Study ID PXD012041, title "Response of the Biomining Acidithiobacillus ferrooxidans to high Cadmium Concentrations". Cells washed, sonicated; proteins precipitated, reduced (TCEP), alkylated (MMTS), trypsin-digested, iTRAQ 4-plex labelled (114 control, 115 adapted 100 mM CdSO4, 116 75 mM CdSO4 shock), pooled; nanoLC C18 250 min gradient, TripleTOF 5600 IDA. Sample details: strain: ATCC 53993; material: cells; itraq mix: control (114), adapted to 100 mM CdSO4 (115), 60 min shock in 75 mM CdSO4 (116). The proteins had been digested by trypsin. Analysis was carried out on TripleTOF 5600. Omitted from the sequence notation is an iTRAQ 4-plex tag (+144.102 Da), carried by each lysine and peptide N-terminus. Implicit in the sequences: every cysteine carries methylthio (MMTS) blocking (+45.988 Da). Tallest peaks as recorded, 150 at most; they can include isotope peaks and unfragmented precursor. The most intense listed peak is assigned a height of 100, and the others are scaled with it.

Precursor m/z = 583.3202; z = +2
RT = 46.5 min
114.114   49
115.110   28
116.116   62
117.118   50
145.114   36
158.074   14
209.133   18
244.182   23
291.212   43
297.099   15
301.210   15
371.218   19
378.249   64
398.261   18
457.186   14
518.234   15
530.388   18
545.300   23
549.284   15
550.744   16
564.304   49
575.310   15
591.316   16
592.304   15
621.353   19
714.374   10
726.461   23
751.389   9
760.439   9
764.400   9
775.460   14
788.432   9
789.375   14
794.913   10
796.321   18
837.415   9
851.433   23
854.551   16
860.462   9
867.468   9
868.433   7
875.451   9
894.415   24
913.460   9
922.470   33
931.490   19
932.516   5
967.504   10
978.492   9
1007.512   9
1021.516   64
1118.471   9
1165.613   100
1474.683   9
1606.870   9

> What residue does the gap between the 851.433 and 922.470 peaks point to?
gap=71.037; residue=alanine (A); residue mass=71.037

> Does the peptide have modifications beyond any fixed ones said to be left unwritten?
No, nothing to report.

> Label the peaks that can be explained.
[(114.11, "reporter"), (115.11, "reporter"), (116.12, "reporter"), (117.12, "reporter"), (244.18, "b1+"), (291.21, "y1+"), (378.25, "y2+"), (545.30, "b4+"), (621.35, "y4+"), (851.43, "y6+"), (875.45, "b7+"), (922.47, "y7+")]

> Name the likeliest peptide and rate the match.
VATEGWSK (firm)